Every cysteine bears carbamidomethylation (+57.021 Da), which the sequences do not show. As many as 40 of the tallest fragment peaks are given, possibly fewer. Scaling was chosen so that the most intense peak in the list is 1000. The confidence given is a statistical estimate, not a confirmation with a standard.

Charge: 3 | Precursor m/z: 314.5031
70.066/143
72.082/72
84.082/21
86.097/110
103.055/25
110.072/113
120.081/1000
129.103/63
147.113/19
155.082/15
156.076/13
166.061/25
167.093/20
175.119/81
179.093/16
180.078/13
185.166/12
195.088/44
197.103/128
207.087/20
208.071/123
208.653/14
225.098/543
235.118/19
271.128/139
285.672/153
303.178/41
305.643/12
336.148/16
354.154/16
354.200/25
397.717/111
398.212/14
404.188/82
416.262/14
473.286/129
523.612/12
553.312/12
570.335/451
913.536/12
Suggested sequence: FSHPGLQR
How sure: near certain, 99%
PTMs: none
Formula: C42H64N14O11
Theoretical neutral mass: 940.4879 Da
Intensity explained: 80%
Backbone bonds with an ion: 7 of 7
From protein: Apolipophorin (PSYICH_LOCUS3168, A0A9P0CET2)
Protein's organism: Psylliodes chrysocephalus
Precursor neutral mass: 940.487 Da
Peak annotations: 175.119 [y1], 303.178 [y2], 416.262 [y3], 473.286 [y4], 570.335 [y5], 285.672 [y5++], 354.200 [y6++], 397.717 [y7++], 553.312 [y5-NH3], 354.154 [b3-H2O], 155.082 [internal PG], 197.103 [internal SH-CO], 207.087 [internal SH-H2O], 225.098 [internal SH], 235.118 [internal HP], 70.066 [imm P], 86.097 [imm L/I], 110.072 [imm H], 120.081 [imm F]

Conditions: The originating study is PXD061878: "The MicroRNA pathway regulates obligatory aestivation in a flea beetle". The origin of the sample is Psylliodes chrysocephalus. Conditions of this sample: material: whole body, adult females (pool of 4). Enzyme used for proteolysis: trypsin. Which instrument and fragmentation? Q Exactive and HCD.